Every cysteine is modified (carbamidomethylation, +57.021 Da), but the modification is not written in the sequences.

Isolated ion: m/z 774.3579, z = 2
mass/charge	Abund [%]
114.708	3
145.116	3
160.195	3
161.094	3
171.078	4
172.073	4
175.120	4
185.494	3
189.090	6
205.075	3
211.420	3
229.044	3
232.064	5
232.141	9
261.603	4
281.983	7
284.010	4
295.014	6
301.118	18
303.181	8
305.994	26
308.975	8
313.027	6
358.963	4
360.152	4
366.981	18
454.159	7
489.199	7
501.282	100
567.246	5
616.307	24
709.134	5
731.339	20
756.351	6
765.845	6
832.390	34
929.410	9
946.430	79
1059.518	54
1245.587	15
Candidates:
  STNGELNTDDPTAGR (prob. 0.99)
Chemical formula: C60H98N20O28
Calculated monoisotopic mass: 1546.6859 Da
Intensity explained: 76%
Protein match: Casein kinase I isoform gamma-3 (CSNK1G3, Q9Y6M4)
Location: 398-412
Precursor neutral mass: 1546.701 Da
Fragment annotation:
501.282  y5
946.430  y9
1059.518  y10
832.390  y8
616.307  y6
731.339  y7
301.118  int. NGE
1245.587  y12
232.141  y2
929.410  y9-NH3
303.181  y3
489.199  b5
189.090  b2
765.845  p-NH3^2
172.073  int. NG
360.152  b4
175.120  y1
171.078  b2-H2O
161.094  a2

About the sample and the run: Sampled organism(s): Homo sapiens. Which fragmentation method? HCD.